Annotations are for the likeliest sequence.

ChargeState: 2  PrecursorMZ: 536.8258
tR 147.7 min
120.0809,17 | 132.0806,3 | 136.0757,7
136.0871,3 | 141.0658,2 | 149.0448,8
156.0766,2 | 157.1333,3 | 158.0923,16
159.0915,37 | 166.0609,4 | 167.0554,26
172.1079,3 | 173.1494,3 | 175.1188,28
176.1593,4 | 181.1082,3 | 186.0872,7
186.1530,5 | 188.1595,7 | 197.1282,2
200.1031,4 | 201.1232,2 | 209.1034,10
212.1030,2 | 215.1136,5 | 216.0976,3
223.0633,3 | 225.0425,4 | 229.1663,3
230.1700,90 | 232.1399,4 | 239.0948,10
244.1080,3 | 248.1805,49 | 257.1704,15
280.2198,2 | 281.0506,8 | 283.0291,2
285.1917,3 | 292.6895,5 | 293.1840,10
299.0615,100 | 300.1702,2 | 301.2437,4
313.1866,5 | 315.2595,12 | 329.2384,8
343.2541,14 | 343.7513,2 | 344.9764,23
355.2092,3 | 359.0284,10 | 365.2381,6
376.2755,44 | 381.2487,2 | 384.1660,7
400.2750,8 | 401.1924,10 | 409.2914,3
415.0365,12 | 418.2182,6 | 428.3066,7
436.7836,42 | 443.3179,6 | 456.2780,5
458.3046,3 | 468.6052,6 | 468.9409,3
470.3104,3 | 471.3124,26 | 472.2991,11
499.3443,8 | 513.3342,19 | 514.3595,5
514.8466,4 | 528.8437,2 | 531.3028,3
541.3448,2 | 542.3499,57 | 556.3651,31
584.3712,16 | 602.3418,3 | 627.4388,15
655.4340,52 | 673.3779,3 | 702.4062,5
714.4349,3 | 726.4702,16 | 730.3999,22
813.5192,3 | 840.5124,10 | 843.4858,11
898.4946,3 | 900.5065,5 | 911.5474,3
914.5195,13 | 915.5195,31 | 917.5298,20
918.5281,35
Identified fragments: 158.0923 y1-NH3 | 159.0915 imm. W | 175.1188 y1 | 200.1031 int GAA | 215.1136 y2-NH3 | 230.1700 cleaved tag | 232.1399 y2 | 313.1866 int GAAL | 315.2595 a1 | 343.2541 b1 | 400.2750 b2 | 401.1924 y3-NH3 | 418.2182 y3 | 443.3179 a3 | 471.3124 b3 | 531.3028 y4 | 542.3499 b4 | 602.3418 y5 | 627.4388 a5 | 655.4340 b5 | 673.3779 y6 | 730.3999 y7
Best hit: [TMT6plex]-LGAALWGR
ID confidence: near certain
Could also be: n/a
Modified residues: a TMT 6/10/11-plex tag on the N-terminus
Chemical formula: C47[13C]4H82N13[15N]O11
Calculated mass: 1071.6392 Da
Precursor error: -2.0 ppm
Share of listed intensity explained: 35%
Bond coverage: 7 of 7
Source protein: Protein tyrosine phosphatase receptor type C-associated protein (PTPRCAP, Q14761)
Species: Homo sapiens
Observed mass: 1071.637 Da

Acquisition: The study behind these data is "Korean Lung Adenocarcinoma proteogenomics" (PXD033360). Sample source (organism): Homo sapiens. Proteogenomic study of lung adenocarcinoma in never-smokers lacking EGFR and ALK alterations, integrating genome, transcriptome and TMT-based proteome and phosphoproteome of tumors and adjacent normal tissue. Tumors were classified into proliferation, immune, angiogenesis and metabolism subgroups with distinct outcomes. Each run is one high-pH fraction of a TMT 10-plex set mixing several patients' samples. Sample details: material: lung tissue; clinical group: never-smoker lung adenocarcinoma without EGFR or ALK alteration; extract: tryptic peptides, high-pH reversed-phase fraction, global proteome; fraction: 2. The enzyme used for digestion was trypsin. Setup: Q Exactive, HCD.